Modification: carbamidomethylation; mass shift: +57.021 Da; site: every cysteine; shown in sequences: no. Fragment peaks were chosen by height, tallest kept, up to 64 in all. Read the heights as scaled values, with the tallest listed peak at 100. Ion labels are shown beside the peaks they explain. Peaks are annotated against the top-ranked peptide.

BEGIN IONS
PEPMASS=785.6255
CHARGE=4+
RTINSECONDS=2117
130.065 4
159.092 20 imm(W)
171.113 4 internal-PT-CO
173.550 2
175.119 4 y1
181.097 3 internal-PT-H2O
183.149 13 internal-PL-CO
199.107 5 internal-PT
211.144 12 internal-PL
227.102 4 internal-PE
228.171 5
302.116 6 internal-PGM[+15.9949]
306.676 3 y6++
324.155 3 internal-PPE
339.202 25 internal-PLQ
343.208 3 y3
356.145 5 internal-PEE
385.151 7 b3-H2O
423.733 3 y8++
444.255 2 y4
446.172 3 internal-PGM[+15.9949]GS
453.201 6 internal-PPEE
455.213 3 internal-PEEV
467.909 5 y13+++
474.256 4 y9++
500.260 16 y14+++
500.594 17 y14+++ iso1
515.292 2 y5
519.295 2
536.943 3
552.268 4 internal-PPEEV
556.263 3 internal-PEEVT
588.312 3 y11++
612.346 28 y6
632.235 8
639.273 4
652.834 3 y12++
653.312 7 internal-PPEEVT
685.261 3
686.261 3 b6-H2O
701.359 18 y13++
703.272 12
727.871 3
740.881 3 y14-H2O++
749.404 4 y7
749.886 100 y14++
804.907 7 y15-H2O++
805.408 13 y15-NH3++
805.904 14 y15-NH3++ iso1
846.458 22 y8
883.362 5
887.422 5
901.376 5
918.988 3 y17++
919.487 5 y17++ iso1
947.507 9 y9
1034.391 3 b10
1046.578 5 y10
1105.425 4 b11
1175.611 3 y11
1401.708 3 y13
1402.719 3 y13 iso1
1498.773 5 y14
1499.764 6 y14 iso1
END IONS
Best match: ESWPGM[+15.9949]GSGEAPTPLQPPEEVTPHPATPAR
P(correct): 0.85
Next best: ESWP[+15.9949]GMGSGEAPTPLQPPEEVTPHPATPAR (0.10)
The fragments leave the site open.
Molecular formula: C137H207N37O46S | Mass error: +0.4 ppm | Explained intensity: 88% | Bond coverage: 16 of 29 | Taxon: Homo sapiens | Precursor neutral mass: 3138.473 Da | Residues whose order the peaks leave open: E1-E10, P12-T13, P14-Q16, P28-A29

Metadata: Peptides were produced with trypsin as the protease. Spectra were acquired on Orbitrap Fusion.